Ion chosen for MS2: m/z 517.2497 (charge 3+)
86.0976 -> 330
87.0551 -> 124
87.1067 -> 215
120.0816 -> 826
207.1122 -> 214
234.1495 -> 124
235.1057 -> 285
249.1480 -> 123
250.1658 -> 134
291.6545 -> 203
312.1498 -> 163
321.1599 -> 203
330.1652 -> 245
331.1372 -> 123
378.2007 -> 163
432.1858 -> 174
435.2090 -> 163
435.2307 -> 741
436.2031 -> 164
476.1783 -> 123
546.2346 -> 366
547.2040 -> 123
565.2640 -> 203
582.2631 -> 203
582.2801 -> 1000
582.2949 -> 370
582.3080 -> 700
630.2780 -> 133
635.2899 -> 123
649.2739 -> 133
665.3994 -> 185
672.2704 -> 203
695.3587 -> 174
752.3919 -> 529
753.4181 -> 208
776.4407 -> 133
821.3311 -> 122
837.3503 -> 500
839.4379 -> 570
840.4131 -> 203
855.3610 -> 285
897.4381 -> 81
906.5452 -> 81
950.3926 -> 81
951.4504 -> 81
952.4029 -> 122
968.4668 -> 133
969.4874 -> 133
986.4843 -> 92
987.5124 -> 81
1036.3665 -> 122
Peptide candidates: {"NSQSFFSGLFGGSSK": 0.99}
Monoisotopic mass: 1548.7209 Da | Explained intensity: 40% | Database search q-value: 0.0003 | Organism: Homo sapiens | Order not fixed by the main ion series: N1-F5, F10-G11, G12-S13, S14-K15
Peaks accounted for: 120.0816 = immonium F, 839.4379 = y(9), 752.3919 = y(8), 837.3503 = b(8)-H2O, 582.2949 = y(6), 546.2346 = b(5)-H2O, 86.0976 = immonium L/I, 855.3610 = b(8), 565.2640 = y(6)-NH3, 695.3587 = y(7), 378.2007 = y(4), 968.4668 = y(10)-H2O, 87.0551 = a(1), 234.1495 = y(2), 547.2040 = b(5)-NH3, 986.4843 = y(10)

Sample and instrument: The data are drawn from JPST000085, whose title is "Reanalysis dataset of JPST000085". The biological material was derived from Homo sapiens. Digestion: trypsin. Acquisition instrument: TripleTOF 5600.